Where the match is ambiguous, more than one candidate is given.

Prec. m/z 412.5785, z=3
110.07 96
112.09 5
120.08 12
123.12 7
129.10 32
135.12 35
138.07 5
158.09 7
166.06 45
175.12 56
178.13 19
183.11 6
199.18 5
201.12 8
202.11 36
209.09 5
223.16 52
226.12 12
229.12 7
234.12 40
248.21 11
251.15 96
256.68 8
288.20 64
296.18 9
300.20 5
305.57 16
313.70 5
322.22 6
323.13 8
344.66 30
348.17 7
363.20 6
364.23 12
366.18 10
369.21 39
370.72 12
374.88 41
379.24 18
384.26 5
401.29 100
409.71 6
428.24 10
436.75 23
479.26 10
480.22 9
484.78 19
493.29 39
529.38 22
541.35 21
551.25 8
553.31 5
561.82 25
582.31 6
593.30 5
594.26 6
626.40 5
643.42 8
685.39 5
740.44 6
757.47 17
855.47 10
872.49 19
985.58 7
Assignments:
- y1 +R, 175.12
- y2 +L, 288.20
- y3 +L, 401.29
- y4 +K, 529.38
- y5 +N, 643.42
- y5^2+, 322.22
- y6 +N, 757.47
- y6^2+, 379.24
- y7 +D, 872.49
- y7^2+, 436.75
- y8 +L, 985.58
- y8^2+, 493.29
- y9^2+ +H, 561.82
- y9^3+, 374.88
- b2 +LH, 251.15
- b3 +L, 364.23
- b4 +D, 479.26
- b5 +N, 593.30
- y1-17, 158.09
- y3-17, 384.26
- y4-17^2+, 256.68
- y5-17, 626.40
- y5-17^2+, 313.70
- y6-17, 740.44
- y6-17^2+, 370.72
- y7-17, 855.47
- y7-17^2+, 428.24
- y8-17^2+, 484.78
- y9-17^2+, 553.31
- b7-17^2+, 409.71
- a2, 223.16
- int LD-28, 201.12
- int LD, 229.12
- int HLD, 366.18
- int HLDN, 480.22
- immonium H, 110.07
- immonium R-17, 112.09
Putative peptide: LHLDNNKLLR (99%)
Modifications: none | Chemical formula: C54H94N18O15 | Share of listed intensity explained: 66% | Bond coverage: 9 of 9 | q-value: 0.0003 | Taxon: Mus musculus | Observed mass: 1234.714 Da

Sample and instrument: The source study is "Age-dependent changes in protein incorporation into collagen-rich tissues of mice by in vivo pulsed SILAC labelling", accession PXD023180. Material from Mus musculus was analysed. Bone/cartilage: DTT/IAA, 4 M GuHCl, trypsin; plasma and cryomilled skin: urea/SDS extraction, methanol/chloroform precipitation, trypsin; C18 SPE. Nano-LC (50 cm EASY-Spray, 60 min gradient) on Orbitrap Fusion Lumos or Q Exactive HF. Recorded for this sample: treatment: pulsed SILAC heavy lysine diet. The protease used was trypsin. Fragmentation was carried out by HCD.